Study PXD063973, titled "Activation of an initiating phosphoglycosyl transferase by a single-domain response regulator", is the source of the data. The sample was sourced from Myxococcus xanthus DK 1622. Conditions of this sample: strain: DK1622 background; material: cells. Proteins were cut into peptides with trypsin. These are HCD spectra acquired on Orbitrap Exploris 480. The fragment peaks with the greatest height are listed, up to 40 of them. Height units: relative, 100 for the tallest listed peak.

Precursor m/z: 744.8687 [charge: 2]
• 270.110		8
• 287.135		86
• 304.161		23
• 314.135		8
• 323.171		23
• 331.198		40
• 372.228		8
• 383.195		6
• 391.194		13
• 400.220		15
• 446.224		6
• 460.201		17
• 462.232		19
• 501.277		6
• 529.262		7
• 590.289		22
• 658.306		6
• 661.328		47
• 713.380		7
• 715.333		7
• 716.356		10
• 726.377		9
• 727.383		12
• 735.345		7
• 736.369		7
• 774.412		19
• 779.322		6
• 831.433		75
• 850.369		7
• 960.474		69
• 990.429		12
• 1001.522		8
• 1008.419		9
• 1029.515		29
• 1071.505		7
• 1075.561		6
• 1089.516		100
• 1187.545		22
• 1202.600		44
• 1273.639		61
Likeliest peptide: SQALEEGLAQASER (confidence 99%)
Modifications: none; Chemical formula: C60H101N19O25; Calculated mass: 1487.7216 Da; Matched intensity: 72%; Cleavages seen: 11 of 13; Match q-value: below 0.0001; Species: Myxococcus xanthus; Neutral mass: 1487.723 Da
Assignments:
270.110,b3-NH3
287.135,b3
304.161,y2
372.228,a4
383.195,b4-NH3
391.194,y3
400.220,b4
462.232,y4
529.262,b5
590.289,y5
658.306,b6
661.328,y6
715.333,b7
774.412,y7
831.433,y8
960.474,y9
1071.505,y10-H2O
1089.516,y10
1202.600,y11
1273.639,y12